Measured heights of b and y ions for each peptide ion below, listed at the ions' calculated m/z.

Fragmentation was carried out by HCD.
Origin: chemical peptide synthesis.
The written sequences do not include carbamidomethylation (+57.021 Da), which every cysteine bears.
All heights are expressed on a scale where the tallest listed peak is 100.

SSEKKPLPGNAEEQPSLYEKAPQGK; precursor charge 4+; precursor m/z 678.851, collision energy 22
147.113 4 y1
175.071 11 b2
204.134 12 y2
304.114 4 b3
314.692 13 y6(2+)
379.214 6 y7(2+)
385.724 10 b7(2+)
429.246 23 y4
434.250 12 b8(2+)
460.745 28 y8(2+)
462.761 11 b9(2+)
499.251 5 b14(3+)
500.283 19 y5
517.287 9 y9(2+)
519.783 13 b10(2+)
555.301 26 b11(2+)
560.304 5 b5
560.613 9 b16(3+)
596.964 5 y16(3+)
609.330 41 y11(2+)
619.822 24 b12(2+)
628.378 12 y6
648.322 100 y18(3+)
657.357 13 b6
673.359 9 y12(2+)
684.344 13 b13(2+)
695.676 3 b19(3+)
718.367 6 y20(3+)
737.880 18 y13(2+)
738.374 14 b20(3+)
748.373 42 b14(2+)
757.420 15 y7
761.066 4 y21(3+)
762.053 9 b21(3+)
770.441 26 b7
802.402 27 y14(2+)
803.764 10 y22(3+)
837.091 6 b23(3+)
837.920 14 y15(2+)
840.415 9 b16(2+)
846.778 10 y23(3+)
894.942 6 y16(2+)
896.957 15 b17(2+)
920.484 13 y8
923.453 8 y17(2+)
971.979 8 y18(2+)
978.489 4 b18(2+)
1033.568 4 y9
1043.010 11 b19(2+)

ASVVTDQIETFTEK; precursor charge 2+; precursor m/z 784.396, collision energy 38
147.113 35 y1
159.076 40 b2
258.145 100 b3
276.155 31 y2
357.213 13 b4
377.203 85 y3
498.256 1 y8(2+)
524.271 61 y4
573.288 2 b6
625.319 71 y5
701.346 2 b7
754.362 54 y6
867.446 27 y7
995.504 12 y8
1110.531 20 y9
1211.579 35 y10
1292.637 2 b12
1310.647 8 y11

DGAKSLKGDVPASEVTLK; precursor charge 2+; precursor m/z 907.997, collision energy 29
147.113 29 y1
173.056 9 b2
244.093 14 b3
260.197 34 y2
361.245 68 y3
372.188 19 b4
459.220 45 b5
460.313 36 y4
572.304 52 b6
589.356 6 y5
613.822 9 b13(2+)
622.348 5 y12(2+)
676.388 14 y6
678.344 32 b14(2+)
700.399 35 b7
722.406 7 y14(2+)
727.878 20 b15(2+)
757.420 10 b8
778.402 30 b16(2+)
786.454 22 y15(2+)
821.972 11 y16(2+)
834.944 14 b17(2+)
844.477 100 y8
850.483 67 y17(2+)
872.447 30 b9
943.546 41 y9
971.516 57 b10
1058.573 18 y10
1115.594 99 y11
1139.605 9 b12
1243.689 36 y12
1355.680 8 b14
1356.773 19 y13
1443.805 13 y14
1454.749 5 b15

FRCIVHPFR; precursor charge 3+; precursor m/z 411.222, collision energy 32
175.119 39 y1
210.124 15 y3(2+)
232.607 3 b3(2+)
278.653 7 y4(2+)
289.149 1 b4(2+)
304.177 4 b2
322.187 17 y2
407.213 3 b6(2+)
419.240 100 y3
464.207 17 b3
542.795 2 y8(2+)
556.299 15 y4
577.292 32 b4
655.367 4 y5
676.360 44 b5
813.419 4 b6

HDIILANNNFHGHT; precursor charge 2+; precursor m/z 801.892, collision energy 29
253.093 100 b2
257.124 14 y2
314.146 17 y3
366.177 67 b3
451.205 18 y4
479.261 52 b4
592.345 22 b5
598.273 5 y5
619.307 2 y11(2+)
663.382 12 b6
673.834 5 b12(2+)
712.316 5 y6
733.363 3 y13(2+)
742.363 12 b13(2+)
777.425 3 b7
826.359 6 y7
891.468 2 b8
940.402 17 y8
1011.439 34 y9
1124.523 36 y10
1152.580 6 b10
1237.607 20 y11
1289.639 7 b11
1346.660 2 b12
1350.691 17 y12
1465.718 8 y13

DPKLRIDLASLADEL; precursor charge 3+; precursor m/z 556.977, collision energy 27
132.102 50 y1
213.087 1 b2
261.145 5 y2
341.182 1 b3
362.229 1 b6(2+)
376.171 3 y3
419.743 1 b7(2+)
447.209 1 y4
476.285 1 b8(2+)
511.803 5 b9(2+)
555.319 27 b10(2+)
610.367 1 b5
611.861 38 b11(2+)
647.380 100 b12(2+)
704.893 76 b13(2+)
723.451 2 b6
769.415 41 b14(2+)
838.478 2 b7
951.562 1 b8
1022.599 3 b9
1109.631 4 b10
1222.715 1 b11
1293.753 1 b12
1408.779 1 b13

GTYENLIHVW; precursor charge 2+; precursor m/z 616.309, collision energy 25
159.076 23 b2
205.097 30 y1
304.166 19 y2
322.140 8 b3
441.224 75 y3
451.182 13 b4
464.730 2 b8(2+)
514.264 3 b9(2+)
537.274 84 y8(2+)
554.309 64 y4
565.225 5 b5
587.798 8 y9(2+)
667.393 31 y5
678.309 14 b6
781.436 100 y6
791.393 6 b7
910.478 88 y7
928.452 15 b8
1027.521 30 b9
1073.542 57 y8

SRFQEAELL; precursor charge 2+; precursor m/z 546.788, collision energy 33
132.102 16 y1
244.140 2 b2
245.186 15 y2
260.137 1 b4(2+)
324.659 3 b5(2+)
360.177 3 b6(2+)
391.209 1 b3
424.698 2 b7(2+)
519.267 6 b4
648.310 17 b5
719.347 18 b6
848.390 100 b7
961.474 16 b8